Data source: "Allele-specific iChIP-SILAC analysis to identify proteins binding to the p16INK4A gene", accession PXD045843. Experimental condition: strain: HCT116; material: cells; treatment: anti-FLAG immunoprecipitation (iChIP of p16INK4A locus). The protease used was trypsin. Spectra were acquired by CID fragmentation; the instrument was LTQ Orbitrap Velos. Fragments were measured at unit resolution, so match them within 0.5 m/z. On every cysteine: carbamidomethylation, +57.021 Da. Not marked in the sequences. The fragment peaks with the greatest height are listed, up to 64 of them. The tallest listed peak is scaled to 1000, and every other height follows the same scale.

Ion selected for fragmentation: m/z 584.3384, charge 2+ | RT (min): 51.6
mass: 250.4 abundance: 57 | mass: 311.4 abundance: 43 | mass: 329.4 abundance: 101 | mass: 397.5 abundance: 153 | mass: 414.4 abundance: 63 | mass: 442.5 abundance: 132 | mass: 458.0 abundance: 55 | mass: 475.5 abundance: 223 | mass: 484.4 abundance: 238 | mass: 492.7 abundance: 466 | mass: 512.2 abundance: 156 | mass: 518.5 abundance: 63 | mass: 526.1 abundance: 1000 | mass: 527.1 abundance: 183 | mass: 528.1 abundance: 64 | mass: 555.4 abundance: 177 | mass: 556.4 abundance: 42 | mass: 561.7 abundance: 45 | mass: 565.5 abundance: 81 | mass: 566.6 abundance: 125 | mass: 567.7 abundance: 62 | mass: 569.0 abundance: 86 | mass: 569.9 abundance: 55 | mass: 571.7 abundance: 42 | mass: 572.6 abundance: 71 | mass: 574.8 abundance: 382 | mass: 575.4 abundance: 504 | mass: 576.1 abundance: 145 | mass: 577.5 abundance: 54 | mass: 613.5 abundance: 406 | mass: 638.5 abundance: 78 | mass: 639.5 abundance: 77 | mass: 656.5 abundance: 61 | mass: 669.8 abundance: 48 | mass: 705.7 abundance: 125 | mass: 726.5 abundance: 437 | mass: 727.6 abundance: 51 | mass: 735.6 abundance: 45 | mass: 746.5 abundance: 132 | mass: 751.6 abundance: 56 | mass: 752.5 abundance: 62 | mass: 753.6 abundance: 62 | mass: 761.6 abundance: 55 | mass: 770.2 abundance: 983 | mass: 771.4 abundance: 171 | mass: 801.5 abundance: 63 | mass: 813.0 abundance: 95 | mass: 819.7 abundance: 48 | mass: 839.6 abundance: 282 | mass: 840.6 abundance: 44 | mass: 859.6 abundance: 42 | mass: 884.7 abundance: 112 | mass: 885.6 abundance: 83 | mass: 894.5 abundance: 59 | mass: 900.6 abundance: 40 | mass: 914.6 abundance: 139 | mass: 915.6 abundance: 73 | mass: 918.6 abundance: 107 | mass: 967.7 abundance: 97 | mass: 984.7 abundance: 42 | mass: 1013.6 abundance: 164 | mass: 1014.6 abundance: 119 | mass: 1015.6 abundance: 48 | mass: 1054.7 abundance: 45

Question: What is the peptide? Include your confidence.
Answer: LSQILTDFPK[Label:13C(6)]
Confidence in the match: firm
Alternatives: none

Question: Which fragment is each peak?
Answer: 250.4 = y2, 311.4 = b3-18, 329.4 = b3, 397.5 = y3, 414.4 = a4, 442.5 = b4, 484.4 = y8(2+), 512.2 = y4, 555.4 = b5, 556.4 = b5 iso1, 575.4 = precursor-18(2+), 613.5 = y5, 638.5 = b6-18, 656.5 = b6, 726.5 = y6, 727.6 = y6 iso1, 753.6 = b7-18, 839.6 = y7, 840.6 = y7 iso1, 900.6 = b8-18, 918.6 = b8, 967.7 = y8, 1054.7 = y9